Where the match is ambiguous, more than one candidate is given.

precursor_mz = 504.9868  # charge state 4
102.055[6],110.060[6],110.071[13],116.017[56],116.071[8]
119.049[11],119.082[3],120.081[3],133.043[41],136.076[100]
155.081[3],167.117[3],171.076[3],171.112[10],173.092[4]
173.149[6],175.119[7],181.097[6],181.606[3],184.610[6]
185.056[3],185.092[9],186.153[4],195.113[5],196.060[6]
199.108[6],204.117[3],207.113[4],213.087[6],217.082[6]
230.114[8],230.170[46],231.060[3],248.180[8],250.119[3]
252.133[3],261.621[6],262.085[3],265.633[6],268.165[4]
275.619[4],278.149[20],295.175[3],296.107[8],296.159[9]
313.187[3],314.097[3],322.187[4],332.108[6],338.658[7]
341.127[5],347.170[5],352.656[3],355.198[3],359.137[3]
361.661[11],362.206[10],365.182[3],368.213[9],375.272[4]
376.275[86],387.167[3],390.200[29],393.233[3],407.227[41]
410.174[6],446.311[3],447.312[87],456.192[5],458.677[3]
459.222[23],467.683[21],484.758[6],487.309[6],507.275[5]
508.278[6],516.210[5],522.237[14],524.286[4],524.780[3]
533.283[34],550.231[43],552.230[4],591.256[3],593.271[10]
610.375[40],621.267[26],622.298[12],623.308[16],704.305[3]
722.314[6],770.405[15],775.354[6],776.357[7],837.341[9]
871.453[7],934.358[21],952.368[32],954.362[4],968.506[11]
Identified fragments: 133.04 -> imm C(cam), 136.08 -> imm Y, 155.08 -> internal AT-H2O, 167.12 -> internal PP-CO, 171.11 -> internal PT-CO, 173.09 -> internal AT, 181.10 -> internal PT-H2O, 185.09 -> internal DP-CO, 195.11 -> internal PP, 199.11 -> internal PT, 213.09 -> internal DP, 217.08 -> internal TD, 230.17 -> whole tag, 231.06 -> internal DD, 262.09 -> internal TC(+57.02), 278.15 -> internal PPT-H2O, 296.16 -> internal PPT, 314.10 -> internal TDD-H2O, 332.11 -> internal TDD, 341.13 -> internal PTC(+57.02)-H2O, 359.14 -> internal PTC(+57.02), 362.21 -> a1, 376.28 -> y1, 390.20 -> b1, 447.31 -> y2, 456.19 -> internal PPTC(+57.02), 484.76 -> y6^2+, 522.24 -> a2, 533.28 -> y7^2+, 550.23 -> b2, 593.27 -> a3, 610.38 -> y3, 621.27 -> b3, 704.31 -> b4-H2O, 722.31 -> b4, 770.41 -> y4, 837.34 -> b5, 871.45 -> y5, 934.36 -> b6-H2O, 952.37 -> b6, 968.51 -> y6
Best candidate: (+229.16)-C(+57.02)C(+57.02)ATDDPPTC(+57.02)YAK(+229.16)
ID confidence: very strong
Other contenders: -
Modified residues: a TMT 6/10/11-plex tag on the N-terminus, carbamidomethylation on C1, carbamidomethylation on C2, carbamidomethylation on C10 and a TMT 6/10/11-plex tag on K13 | Calculated mass: 2015.9157 Da | Mass error: +1.2 ppm | Intensity explained: 64% | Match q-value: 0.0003 | Source protein: Albumin (ALB, P49822) | Position in protein: 384-396 | Species: Canis lupus | Neutral mass: 2015.918 Da

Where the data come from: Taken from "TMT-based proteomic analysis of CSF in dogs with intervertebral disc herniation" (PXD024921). The sample comes from Canis lupus familiaris. Enzymatic digestion was performed using trypsin. Instrument used: Q Exactive Plus.